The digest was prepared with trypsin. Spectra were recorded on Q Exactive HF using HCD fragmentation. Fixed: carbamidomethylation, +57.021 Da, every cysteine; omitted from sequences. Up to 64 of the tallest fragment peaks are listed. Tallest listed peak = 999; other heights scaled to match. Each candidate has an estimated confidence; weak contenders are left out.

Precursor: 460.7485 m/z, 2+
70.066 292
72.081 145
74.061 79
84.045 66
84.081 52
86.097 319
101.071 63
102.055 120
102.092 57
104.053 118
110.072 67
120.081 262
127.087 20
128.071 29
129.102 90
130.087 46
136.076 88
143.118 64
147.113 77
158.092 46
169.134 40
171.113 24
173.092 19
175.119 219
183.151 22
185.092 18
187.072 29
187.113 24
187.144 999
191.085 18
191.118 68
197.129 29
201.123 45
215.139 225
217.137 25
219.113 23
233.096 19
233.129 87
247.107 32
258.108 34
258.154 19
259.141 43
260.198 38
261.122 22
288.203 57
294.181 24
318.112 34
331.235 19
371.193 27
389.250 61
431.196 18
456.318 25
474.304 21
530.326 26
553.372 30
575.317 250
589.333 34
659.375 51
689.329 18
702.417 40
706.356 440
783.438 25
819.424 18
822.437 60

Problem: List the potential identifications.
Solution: TLMGELTR 0.95

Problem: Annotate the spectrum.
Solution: 74.06 -> a1, 84.05 -> imm E-H2O, 86.10 -> imm L/I, 102.06 -> imm E, 104.05 -> imm M, 158.09 -> y1-NH3, 175.12 -> y1, 187.07 -> int GE, 187.14 -> a2, 197.13 -> b2-H2O, 215.14 -> b2, 258.15 -> y2-H2O, 259.14 -> y2-NH3, 318.11 -> int MGE, 389.25 -> y3, 431.20 -> int LMGE, 575.32 -> y5, 689.33 -> y6-NH3, 706.36 -> y6

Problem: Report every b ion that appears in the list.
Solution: b2.

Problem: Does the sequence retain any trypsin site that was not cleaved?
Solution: Zero missed sites.